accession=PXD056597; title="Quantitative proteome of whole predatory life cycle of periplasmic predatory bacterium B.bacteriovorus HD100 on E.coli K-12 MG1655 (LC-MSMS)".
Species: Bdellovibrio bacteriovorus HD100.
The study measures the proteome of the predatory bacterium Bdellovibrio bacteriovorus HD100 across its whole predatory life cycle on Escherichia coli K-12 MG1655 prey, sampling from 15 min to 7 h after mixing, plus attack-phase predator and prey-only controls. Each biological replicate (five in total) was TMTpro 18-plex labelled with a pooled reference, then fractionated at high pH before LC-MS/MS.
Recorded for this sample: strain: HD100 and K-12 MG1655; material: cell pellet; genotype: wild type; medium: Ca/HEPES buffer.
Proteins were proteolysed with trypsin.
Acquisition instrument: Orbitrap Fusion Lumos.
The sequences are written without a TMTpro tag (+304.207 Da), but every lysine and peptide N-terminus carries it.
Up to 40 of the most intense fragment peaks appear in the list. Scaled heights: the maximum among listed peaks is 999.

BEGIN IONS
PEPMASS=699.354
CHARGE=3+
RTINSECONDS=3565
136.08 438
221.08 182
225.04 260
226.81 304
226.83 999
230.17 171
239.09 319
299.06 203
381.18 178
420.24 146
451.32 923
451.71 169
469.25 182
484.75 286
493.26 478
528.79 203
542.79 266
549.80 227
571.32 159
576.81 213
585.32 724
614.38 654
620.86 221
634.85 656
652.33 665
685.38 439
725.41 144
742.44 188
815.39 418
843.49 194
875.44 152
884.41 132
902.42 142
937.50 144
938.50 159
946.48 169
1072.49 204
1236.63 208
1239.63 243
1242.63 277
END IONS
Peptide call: DTMYSTSYTQYK - almost certain, 99%
Elemental formula: C81[13C]14H144N16[15N]4O30S | Calculated monoisotopic mass: 2095.0429 Da | Intensity explained: 34% | Backbone bonds with an ion: 8 of 11 | Taxon: Bdellovibrio bacteriovorus | Stretches of unproven order: T2-M3, T6-Y8
Peak annotations: 451.32: y1; 652.33: b3; 614.38: y2; 136.08: imm(Y); 815.39: b4; 1072.49: b7-H2O; 843.49: y4; 742.44: y3; 420.24: b1; 725.41: y3-NH3; 902.42: b5; 884.41: b5-H2O